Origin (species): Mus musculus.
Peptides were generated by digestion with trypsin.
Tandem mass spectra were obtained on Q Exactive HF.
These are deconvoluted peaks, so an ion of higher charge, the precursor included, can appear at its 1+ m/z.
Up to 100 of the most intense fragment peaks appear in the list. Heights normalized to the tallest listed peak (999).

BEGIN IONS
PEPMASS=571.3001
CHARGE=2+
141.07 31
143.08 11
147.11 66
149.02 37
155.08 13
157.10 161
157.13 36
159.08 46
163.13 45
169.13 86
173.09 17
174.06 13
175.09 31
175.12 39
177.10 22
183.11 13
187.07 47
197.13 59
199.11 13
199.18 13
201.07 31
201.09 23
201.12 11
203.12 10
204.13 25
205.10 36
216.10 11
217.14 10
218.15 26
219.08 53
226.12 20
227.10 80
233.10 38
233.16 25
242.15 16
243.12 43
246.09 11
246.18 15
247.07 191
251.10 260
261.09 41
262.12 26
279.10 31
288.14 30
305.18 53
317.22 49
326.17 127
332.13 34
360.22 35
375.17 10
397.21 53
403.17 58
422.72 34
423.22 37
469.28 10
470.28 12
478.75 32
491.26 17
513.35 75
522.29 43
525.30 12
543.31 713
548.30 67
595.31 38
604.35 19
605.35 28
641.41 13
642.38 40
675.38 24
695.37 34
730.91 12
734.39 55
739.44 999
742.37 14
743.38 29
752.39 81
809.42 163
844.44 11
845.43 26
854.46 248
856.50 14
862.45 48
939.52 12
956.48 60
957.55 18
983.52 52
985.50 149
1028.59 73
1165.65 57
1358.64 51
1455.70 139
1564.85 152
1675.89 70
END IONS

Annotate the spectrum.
[(147.11, "y1"), (218.15, "y2"), (317.22, "y3"), (543.31, "y5"), (642.38, "y6"), (739.44, "y7"), (854.46, "y8"), (985.50, "y9"), (157.10, "b2"), (288.14, "b3"), (403.17, "b4"), (201.12, "y2-NH3"), (525.30, "y5-H2O"), (375.17, "a4"), (169.13, "int. PV-CO"), (197.13, "int. PV"), (199.11, "int. PE-CO"), (219.08, "int. MD-CO"), (227.10, "int. PE"), (247.07, "int. MD"), (326.17, "int. VPE"), (397.21, "int. PEVA"), (423.22, "int. PVPE"), (522.29, "int. PVPEV")]

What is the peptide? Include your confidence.
GVMDPVPEVAK (confidence 99%)

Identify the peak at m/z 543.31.
Assignment for m/z 543.31: y5, i.e. the last 5 residues (PEVAK), charge 1+.

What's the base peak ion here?
m/z 739.44 is identified as y7, representing the last 7 residues (PVPEVAK), charge 1+.

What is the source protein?
Sphingosine-1-phosphate lyase 1 (Sgpl1, Q8R0X7), residues 293 to 303.

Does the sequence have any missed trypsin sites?
Missed cleavages: none.